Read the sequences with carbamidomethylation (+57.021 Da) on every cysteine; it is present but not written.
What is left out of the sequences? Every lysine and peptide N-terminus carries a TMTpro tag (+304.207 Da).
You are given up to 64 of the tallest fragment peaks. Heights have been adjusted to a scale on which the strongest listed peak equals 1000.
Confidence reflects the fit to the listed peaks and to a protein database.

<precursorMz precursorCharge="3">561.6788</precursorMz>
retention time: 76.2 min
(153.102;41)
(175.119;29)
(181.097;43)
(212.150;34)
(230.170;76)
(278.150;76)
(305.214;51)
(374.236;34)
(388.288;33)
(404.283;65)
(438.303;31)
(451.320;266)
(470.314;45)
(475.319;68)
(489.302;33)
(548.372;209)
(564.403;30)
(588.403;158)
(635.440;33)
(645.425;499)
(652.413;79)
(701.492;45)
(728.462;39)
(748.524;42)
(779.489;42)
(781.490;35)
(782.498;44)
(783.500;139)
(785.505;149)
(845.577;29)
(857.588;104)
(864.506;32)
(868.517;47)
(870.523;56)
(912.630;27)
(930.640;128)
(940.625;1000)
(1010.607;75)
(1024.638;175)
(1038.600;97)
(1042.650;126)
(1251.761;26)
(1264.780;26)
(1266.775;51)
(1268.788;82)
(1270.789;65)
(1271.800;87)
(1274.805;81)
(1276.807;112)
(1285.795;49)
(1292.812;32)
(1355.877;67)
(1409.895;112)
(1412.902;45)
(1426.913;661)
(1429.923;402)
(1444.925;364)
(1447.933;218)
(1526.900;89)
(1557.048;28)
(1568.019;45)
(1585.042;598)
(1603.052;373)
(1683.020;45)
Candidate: VAIIRT(ph)PPK
Assignment confidence: 0.99
Alternative assignments: none in contention
Chemical formula: C62[13C]14H134N15[15N]4O20P | Calculated monoisotopic mass: 1682.0141 Da | Bonds covered: 8 of 8 | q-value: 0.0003 | Taxon: Rattus norvegicus | Observed mass: 1682.015 Da | Residues the ladder does not order: none
Fragment annotation: 305.214 (whole tag) | 404.283 (b1) | 451.320 (y1) | 475.319 (b2) | 548.372 (y2) | 588.403 (b3) | 645.425 (y3) | 701.492 (b4) | 728.462 (y4-H3PO4) | 857.588 (b5) | 940.625 (b6-H3PO4) | 1010.607 (a6) | 1038.600 (b6) | 1683.020 (precursor)

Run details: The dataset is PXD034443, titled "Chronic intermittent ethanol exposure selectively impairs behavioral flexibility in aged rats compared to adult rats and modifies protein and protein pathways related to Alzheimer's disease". Sample origin: Rattus norvegicus. For digestion, trypsin was used. The instrument used was Q Exactive HF.